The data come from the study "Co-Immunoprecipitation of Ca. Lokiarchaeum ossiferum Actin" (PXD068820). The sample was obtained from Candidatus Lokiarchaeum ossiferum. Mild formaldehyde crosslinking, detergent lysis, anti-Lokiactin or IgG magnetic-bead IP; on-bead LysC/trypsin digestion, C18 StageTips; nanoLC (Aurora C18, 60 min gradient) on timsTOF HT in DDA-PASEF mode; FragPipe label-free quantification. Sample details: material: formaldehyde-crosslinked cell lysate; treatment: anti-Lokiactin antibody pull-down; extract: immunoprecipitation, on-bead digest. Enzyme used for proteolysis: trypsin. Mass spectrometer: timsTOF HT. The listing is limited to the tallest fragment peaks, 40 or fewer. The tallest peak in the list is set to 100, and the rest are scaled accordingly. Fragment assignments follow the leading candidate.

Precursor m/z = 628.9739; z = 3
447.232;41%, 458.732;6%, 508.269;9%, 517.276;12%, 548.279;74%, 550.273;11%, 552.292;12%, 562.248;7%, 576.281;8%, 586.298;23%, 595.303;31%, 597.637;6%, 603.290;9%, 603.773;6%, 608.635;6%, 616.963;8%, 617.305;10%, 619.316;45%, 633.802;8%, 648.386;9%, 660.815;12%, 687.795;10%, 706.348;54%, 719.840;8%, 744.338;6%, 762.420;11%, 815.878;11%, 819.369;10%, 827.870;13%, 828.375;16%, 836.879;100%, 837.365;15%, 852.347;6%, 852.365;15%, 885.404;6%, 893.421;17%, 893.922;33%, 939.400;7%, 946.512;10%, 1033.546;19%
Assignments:
836.879  y17²⁺
548.279  y5
447.232  y4
893.922  y18²⁺ isotope
1033.546  b11
893.421  y18²⁺
828.375  y17-H2O²⁺ isotope
852.365  y8
827.870  y17-H2O²⁺
517.276  b11²⁺
762.420  b8
946.512  b10
687.795  y14²⁺
508.269  b11-H2O²⁺
648.386  b6
719.840  b15²⁺
562.248  y11²⁺
939.400  y9
744.338  y15²⁺
Best hit: VLGQLHGGPSSC(+57.02)SGTGTNR (confidence 0.75)
Precursor neutral mass: 1883.900 Da